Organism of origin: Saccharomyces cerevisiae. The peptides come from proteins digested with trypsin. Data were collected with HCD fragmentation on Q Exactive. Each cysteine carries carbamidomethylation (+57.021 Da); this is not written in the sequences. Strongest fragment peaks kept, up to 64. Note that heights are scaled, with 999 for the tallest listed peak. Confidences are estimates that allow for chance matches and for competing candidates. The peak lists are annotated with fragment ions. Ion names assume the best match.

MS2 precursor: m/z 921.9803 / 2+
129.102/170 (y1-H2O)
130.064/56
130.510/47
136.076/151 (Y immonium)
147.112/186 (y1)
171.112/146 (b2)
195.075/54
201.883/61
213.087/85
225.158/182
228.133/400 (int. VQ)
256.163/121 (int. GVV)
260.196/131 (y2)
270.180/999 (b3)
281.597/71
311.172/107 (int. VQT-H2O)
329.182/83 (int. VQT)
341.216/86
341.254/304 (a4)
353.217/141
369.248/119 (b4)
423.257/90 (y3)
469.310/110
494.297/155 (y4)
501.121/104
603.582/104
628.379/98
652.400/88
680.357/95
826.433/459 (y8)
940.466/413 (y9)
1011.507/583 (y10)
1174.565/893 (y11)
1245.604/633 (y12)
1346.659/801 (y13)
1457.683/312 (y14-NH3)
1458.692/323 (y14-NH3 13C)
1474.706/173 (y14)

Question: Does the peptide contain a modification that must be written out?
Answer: Nope.

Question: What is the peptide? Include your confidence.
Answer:
* IGVVQTAYANGSSTAYIK: confident, 99%

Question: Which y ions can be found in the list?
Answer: y1, y2, y3, y4, y8, y9, y10, y11, y12, y13 and y14.

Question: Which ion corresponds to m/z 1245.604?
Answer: That's y12 at m/z 1245.604, in other words the last 12 residues (AYANGSSTAYIK), charge 1+.

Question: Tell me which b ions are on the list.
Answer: b2, b3 and b4.

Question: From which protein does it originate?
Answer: Phosphoacetylglucosamine mutase (PCM1, P38628), residues 346 to 363.